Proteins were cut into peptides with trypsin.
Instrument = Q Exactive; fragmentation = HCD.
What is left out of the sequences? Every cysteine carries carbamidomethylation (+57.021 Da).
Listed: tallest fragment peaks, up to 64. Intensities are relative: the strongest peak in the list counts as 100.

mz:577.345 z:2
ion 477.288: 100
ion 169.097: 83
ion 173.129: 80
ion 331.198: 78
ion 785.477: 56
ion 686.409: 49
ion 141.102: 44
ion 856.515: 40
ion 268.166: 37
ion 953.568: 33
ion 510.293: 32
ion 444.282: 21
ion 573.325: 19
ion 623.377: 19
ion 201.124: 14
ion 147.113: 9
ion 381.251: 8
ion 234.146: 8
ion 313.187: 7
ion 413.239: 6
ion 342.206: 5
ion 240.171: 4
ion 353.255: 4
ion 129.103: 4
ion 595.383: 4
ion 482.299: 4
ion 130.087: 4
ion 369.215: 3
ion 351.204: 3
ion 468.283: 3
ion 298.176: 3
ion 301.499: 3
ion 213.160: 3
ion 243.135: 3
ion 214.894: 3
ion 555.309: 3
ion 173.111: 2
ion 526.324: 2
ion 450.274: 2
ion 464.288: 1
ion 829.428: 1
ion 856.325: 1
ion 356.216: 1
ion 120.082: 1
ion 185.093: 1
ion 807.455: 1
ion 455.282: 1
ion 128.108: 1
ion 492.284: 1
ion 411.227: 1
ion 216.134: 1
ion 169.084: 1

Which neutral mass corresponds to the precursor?
Multiplying (m/z − 1.00728) by 2 gives a neutral mass of 1152.675 Da.

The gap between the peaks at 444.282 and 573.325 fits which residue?
The distance between the peaks is 129.043, which fits the residue mass of glutamate (E), 129.043.

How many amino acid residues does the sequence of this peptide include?
A total of 11 residues.

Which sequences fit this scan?
SIPAVLEIPSK (0.99)

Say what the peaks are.
y1 (147.113), y2 (234.146), y3 (331.198), y4 (444.282), y5 (573.325), y6 (686.409), y7 (785.477), y8 (856.515), y9 (953.568), y9^2 (477.288), b2 (201.124), b3 (298.176), b4 (369.215), b5 (468.283), y1-H2O (129.103), y1-NH3 (130.087), y2-H2O (216.134), y3-H2O (313.187), y5-H2O (555.309), b4-H2O (351.204), b5-H2O (450.274), a2 (173.129), internal PA-CO (141.102), internal PA (169.097), internal PS (185.093), internal VL (213.160), internal LE (243.135), internal PAV (268.166), internal LEI (356.216), internal IPAV (381.251), internal AVLE (413.239), internal PAVLE (510.293), internal PAVLEI (623.377)

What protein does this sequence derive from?
Probable V-type proton ATPase subunit F (vha-9, Q23680, Caenorhabditis elegans), residues 86 to 96; the same sequence is also encoded elsewhere (other genes: 8).

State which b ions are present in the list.
b2, b3, b4 and b5.

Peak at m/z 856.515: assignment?
m/z 856.515 = y8; the last 8 residues (AVLEIPSK), charge 1+.